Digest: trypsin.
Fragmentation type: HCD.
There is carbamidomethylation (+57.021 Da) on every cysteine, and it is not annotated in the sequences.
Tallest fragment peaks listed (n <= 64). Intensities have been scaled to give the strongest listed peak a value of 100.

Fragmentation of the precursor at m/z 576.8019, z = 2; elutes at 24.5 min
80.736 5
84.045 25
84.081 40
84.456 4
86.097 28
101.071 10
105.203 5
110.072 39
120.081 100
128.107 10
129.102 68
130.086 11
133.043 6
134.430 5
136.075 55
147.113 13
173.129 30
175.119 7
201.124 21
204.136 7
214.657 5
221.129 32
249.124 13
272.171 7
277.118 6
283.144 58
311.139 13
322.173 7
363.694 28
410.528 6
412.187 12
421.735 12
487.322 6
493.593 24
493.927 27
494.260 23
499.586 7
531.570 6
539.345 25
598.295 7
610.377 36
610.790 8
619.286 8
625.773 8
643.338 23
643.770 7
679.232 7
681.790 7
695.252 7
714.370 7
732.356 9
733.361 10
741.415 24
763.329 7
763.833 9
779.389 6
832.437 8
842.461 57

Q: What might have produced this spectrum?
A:
- FYTMAHVRK (99%)

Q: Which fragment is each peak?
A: 84.081 -> imm. K-NH3, 110.072 -> imm. H, 120.081 -> imm. F, 129.102 -> y1-H2O, 130.086 -> y1-NH3, 136.075 -> imm. Y, 147.113 -> y1, 283.144 -> a2, 311.139 -> b2, 412.187 -> b3, 421.735 -> y7^2, 494.260 -> y8-H2O^2, 539.345 -> y4, 610.377 -> y5, 741.415 -> y6, 842.461 -> y7